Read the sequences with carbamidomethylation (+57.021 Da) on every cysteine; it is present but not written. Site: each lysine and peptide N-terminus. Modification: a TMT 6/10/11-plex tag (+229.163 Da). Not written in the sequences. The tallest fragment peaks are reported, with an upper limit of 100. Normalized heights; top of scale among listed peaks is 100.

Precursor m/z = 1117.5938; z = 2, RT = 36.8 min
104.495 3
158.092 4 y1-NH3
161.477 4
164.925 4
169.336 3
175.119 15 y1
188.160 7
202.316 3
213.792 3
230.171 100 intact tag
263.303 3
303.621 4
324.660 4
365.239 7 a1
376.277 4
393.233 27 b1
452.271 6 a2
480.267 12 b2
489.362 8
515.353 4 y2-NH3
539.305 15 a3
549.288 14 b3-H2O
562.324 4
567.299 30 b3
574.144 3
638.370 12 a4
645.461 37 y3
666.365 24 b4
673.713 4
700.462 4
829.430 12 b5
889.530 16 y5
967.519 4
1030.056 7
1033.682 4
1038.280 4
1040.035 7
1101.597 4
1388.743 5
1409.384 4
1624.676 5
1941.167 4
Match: YSSVYGASVSDEDLKR - confident
Modifications: only the fixed ones; Calculated mass: 2233.1632 Da; Explained intensity: 75%; Bonds covered: 8 of 15; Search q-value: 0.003; Neutral mass: 2233.173 Da; Order taken from the database: G6-D11, E12-D13, L14-K15

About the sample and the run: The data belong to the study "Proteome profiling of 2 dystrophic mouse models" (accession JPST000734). The sample material stems from Mus musculus. Recorded for this sample: strain: C57BL/6 background; material: tibialis anterior muscle; health: mixed: healthy and Duchenne muscular dystrophy models; time: 80 weeks of age; multiplexed genotypes: wild type, mdx, mdx52 (3 mice each); fraction: IEF fraction 56. The protein sample was treated with trypsin for digestion. Fragmentation was carried out by HCD, with Q Exactive as the instrument.